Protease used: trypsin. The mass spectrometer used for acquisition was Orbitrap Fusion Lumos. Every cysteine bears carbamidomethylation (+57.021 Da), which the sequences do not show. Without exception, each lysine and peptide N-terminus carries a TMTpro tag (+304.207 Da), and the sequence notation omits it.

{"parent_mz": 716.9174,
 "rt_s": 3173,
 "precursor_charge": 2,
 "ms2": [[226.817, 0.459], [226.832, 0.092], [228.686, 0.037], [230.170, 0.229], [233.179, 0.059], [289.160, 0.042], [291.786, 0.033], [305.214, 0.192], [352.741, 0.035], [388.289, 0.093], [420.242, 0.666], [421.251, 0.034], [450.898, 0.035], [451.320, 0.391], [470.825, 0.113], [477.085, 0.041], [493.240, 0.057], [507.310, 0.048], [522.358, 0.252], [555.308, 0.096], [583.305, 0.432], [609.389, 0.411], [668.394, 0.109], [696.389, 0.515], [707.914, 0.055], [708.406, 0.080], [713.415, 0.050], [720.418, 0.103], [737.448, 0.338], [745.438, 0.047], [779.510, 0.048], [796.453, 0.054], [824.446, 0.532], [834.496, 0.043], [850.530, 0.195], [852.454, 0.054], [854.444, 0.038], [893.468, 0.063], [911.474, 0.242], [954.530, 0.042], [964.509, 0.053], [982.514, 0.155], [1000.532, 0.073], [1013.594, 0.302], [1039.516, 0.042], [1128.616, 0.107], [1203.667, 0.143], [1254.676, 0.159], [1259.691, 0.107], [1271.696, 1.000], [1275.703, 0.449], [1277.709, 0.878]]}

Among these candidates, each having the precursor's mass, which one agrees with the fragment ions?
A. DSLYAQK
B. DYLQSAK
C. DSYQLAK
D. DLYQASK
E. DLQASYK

Best fit: B

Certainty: 99%
Peak assignments:
intact tag	305.214
b1	420.242
y1	451.320
y2	522.358
a2	555.308
b2	583.305
y3	609.389
a3	668.394
b3	696.389
precursor-H2O++	707.914
precursor-NH3++	708.406
y4-NH3	720.418
y4	737.448
a4	796.453
b4	824.446
y5	850.530
b5-H2O	893.468
b5	911.474
b6-H2O	964.509
b6	982.514
y6	1013.594